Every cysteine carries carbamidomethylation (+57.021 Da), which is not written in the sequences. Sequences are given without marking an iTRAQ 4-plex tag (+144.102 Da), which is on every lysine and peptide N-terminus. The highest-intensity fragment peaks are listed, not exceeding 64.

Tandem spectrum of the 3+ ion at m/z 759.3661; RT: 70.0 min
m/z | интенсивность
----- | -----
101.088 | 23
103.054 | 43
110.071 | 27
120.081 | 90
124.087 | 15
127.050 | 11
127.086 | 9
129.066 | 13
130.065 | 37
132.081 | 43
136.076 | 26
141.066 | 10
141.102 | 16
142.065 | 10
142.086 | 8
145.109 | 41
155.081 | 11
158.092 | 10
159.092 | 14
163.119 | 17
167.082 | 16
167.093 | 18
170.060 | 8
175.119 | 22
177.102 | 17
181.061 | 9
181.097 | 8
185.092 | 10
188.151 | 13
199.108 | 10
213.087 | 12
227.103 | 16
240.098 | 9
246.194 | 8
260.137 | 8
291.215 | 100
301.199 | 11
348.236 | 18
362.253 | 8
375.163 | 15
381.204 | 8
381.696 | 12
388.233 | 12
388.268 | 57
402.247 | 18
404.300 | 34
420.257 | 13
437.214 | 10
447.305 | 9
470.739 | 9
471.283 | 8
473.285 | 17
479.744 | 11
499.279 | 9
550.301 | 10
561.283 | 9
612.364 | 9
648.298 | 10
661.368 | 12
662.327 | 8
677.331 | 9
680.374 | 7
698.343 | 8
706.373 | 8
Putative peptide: GVMEHLEQQAQGFPEEFR
Reliability: highly likely
Modifications: only the fixed ones; Chemical formula: C97[13C]3H150N27[15N]O31S; Backbone bonds with an ion: 6 of 17; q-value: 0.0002; Protein: Spectrin beta chain, erythrocytic (SPTB, P11277); Protein's organism: Homo sapiens
Peak labels: 175.119 y1; 677.331 y5; 301.199 b2; 561.283 b4; 698.343 b5; 470.739 b7²⁺; 158.092 y1-NH3; 110.071 H immonium; 120.081 F immonium; 145.109 cleaved tag

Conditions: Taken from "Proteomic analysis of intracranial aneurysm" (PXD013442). Organism: Homo sapiens. The study examines the proteomic basis of intracranial aneurysm formation, rupture and subsequent cerebral vasospasm. Pooled brain vessel tissue and serum from three patient subgroups with intracranial aneurysm and a control group without cerebrovascular disorder were compared by iTRAQ labelling, with each run holding all four groups. Proteins were proteolysed with trypsin. Fragmentation by HCD; spectra measured on LTQ Orbitrap.